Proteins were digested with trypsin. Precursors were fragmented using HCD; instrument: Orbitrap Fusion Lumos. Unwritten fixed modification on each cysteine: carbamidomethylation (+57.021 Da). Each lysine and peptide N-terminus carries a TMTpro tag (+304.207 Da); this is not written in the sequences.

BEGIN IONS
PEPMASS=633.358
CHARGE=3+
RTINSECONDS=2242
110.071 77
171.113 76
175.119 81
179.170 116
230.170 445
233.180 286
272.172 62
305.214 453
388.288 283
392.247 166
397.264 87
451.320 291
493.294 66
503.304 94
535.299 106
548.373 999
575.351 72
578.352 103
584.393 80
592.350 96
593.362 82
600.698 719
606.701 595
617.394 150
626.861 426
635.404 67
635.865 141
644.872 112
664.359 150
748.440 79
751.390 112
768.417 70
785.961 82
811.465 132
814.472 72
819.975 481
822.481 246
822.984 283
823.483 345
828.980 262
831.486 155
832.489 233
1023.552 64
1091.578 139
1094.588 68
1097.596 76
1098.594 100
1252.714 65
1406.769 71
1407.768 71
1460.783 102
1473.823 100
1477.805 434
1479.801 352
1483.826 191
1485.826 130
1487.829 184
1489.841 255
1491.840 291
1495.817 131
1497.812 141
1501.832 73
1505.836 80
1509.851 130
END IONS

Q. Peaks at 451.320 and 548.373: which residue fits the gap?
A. Between the peaks lies a gap of 97.053, matching proline (P), for which the residue mass is 97.053.

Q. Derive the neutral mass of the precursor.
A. The calculation (m/z − 1.00728) × 3 returns 1897.052 Da.

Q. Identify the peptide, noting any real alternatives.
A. STGNSKS(+79.97)PK - 99%

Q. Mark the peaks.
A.
y2	548.373
p-H3PO4+++	600.698
intact tag	305.214
b7-H3PO4++	626.861
y1	451.320
b1	392.247
y3-H3PO4	617.394
b4	664.359
b5	751.390
b6++	592.350
b2	493.294
b7-H3PO4	1252.714